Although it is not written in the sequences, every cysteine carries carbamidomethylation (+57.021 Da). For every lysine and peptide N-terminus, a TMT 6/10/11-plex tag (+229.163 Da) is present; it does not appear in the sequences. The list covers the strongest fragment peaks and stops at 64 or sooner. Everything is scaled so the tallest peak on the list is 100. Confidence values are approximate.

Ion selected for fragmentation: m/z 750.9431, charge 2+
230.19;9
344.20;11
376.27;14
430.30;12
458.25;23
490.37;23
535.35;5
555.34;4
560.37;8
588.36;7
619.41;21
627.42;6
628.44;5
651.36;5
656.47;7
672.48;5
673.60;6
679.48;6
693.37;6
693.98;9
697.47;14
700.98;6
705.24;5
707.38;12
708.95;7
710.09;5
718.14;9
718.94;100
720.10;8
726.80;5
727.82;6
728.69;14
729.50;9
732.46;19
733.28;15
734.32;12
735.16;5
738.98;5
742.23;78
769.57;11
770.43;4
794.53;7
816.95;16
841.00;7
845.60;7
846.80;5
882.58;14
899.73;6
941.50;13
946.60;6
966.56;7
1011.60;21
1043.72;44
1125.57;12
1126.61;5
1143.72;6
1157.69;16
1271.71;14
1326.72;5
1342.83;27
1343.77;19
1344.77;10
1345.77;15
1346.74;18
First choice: NNPTLLENK, very strong, 99%
Modified residues: only the fixed ones; Calculated monoisotopic mass: 1499.8713 Da; Mass error: +0.2 ppm; Share of listed intensity explained: 42%; Bonds covered: 8 of 8; Organism: Homo sapiens; Measured neutral mass: 1499.872 Da; Order taken from the database: none
Annotated peaks: {"y1 +K": 376.27, "y2 +N": 490.37, "y3 +E": 619.41, "y4 +L": 732.46, "y5 +L": 845.60, "y6 +T": 946.60, "y7 +P": 1043.72, "y8 +N": 1157.69, "b1 +N": 344.20, "b2 +N": 458.25, "b3 +P": 555.34, "b4 +T": 656.47, "b5 +L": 769.57, "b6 +L": 882.58, "b7 +E": 1011.60, "b8 +N": 1125.57, "a2": 430.30, "precursor-H2O^2+": 742.23, "b5 13C": 770.43, "b8 13C": 1126.61}

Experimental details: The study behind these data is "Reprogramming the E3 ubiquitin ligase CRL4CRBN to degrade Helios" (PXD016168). organism=Homo sapiens. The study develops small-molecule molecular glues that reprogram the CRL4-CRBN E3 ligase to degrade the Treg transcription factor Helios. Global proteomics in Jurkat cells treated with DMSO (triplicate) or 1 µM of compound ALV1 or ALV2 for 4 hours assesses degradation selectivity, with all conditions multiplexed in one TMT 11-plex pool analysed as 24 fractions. Sample details: run type: fraction series; strain: Jurkat; material: cells; health: T-cell acute lymphoblastic leukemia cell line; time: 4 hours; tmt channels: vehicle (DMSO) x3, ALV1 1 µM, ALV2 1 µM; fraction: 10. The peptides result from digestion with trypsin. Fragmentation by CID; spectra measured on Orbitrap Fusion Lumos. Fragment m/z values are accurate only to about 0.5.